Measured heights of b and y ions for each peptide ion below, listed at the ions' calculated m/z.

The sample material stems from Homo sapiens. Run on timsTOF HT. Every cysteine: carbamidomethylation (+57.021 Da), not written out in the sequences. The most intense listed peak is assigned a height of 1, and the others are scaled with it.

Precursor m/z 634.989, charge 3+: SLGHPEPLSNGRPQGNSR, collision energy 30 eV
(395.204 0.692)(b4) (621.299 0.262)(b6) (623.320 0.283)(b12^2+) (641.834 0.126)(y12^2+) (658.327 0.139)(y6) (754.882 1.000)(y14^2+) (918.468 0.184)(b9)

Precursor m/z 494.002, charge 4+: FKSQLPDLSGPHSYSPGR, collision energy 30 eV
(522.747 1.000)(y10^2+) (579.289 0.760)(y5) (636.802 0.891)(y12^2+) (666.321 0.356)(y6) (685.328 0.986)(y13^2+) (803.379 0.438)(y7) (1044.486 0.370)(y10)

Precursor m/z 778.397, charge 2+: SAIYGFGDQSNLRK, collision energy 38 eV
(272.160 0.809)(b3) (435.224 0.518)(b4) (617.373 0.631)(y5) (639.314 0.376)(b6) (745.432 1.000)(y6) (917.480 0.695)(y8) (1064.548 0.468)(y9) (1121.570 0.177)(y10) (1253.580 0.546)(b12) (1284.633 0.730)(y11)

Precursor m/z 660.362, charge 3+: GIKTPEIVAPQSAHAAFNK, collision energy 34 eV
(313.679 0.859)(b6^2+) (379.701 0.583)(y7^2+) (400.255 0.606)(b4) (535.773 1.000)(y10^2+) (571.291 0.206)(y11^2+) (611.346 0.406)(b12^2+) (620.825 0.482)(y12^2+) (626.351 0.259)(b6) (687.357 0.394)(y6) (741.889 0.724)(y14^2+)
(758.394 0.171)(y7) (790.415 0.741)(y15^2+) (838.503 0.218)(b8) (845.426 0.300)(y8) (904.986 0.406)(y17^2+) (909.540 0.341)(b9) (973.485 0.271)(y9) (1070.538 0.229)(y10) (1240.643 0.335)(y12) (1292.721 0.300)(b13)

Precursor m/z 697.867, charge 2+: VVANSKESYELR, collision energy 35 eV
(288.203 0.500)(y2) (417.246 0.216)(y3) (599.351 0.352)(b6) (667.341 0.460)(y5) (728.394 0.341)(b7) (796.384 1.000)(y6) (924.479 0.773)(y7) (1011.511 0.301)(y8) (1125.553 0.295)(y9) (1196.591 0.386)(y10)

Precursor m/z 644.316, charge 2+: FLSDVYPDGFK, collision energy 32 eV
(348.192 0.676)(b3) (351.203 0.406)(y3) (562.287 0.635)(b5) (563.282 0.378)(y5) (726.346 0.669)(y6) (825.414 0.297)(y7) (940.441 0.365)(y8) (1027.473 1.000)(y9)

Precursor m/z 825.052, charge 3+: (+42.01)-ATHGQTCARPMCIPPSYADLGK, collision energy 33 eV
(317.218 1.000)(y3) (352.162 0.923)(b3) (409.183 0.247)(b4) (432.245 0.212)(y4) (474.245 0.588)(y9^2+) (513.233 0.741)(b9^2+) (537.242 0.282)(b5) (638.289 0.259)(b6) (666.346 0.876)(y6) (850.430 0.253)(y8)
(869.357 0.588)(b8) (947.483 0.471)(y9) (1060.567 0.465)(y10) (1061.498 0.447)(y19^2+) (1078.969 0.465)(b19^2+) (1135.511 0.335)(b20^2+)

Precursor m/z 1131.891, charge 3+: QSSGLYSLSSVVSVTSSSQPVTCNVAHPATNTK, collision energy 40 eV
(303.130 0.507)(b3) (473.235 1.000)(b5) (631.341 0.320)(y6) (636.299 0.360)(b6) (923.447 0.246)(b9) (1000.479 0.419)(y19^2+) (1010.479 0.167)(b10) (1093.529 0.478)(y21^2+) (1143.063 0.369)(y22^2+) (1208.616 0.320)(b12)
(1279.629 0.217)(y25^2+) (1313.627 0.281)(y12) (1336.171 0.483)(y26^2+) (1461.219 0.276)(y28^2+)

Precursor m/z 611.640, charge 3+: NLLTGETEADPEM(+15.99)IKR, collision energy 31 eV
(228.134 1.000)(b2) (395.218 0.575)(y6^2+) (416.298 0.299)(y3) (563.333 0.180)(y4) (603.295 0.802)(y10^2+) (696.327 0.563)(y12^2+) (746.851 0.982)(y13^2+) (789.429 0.389)(y6) (803.393 0.347)(y14^2+) (904.456 0.293)(y7)
(975.493 0.605)(y8) (1104.535 0.335)(y9) (1205.583 0.323)(y10)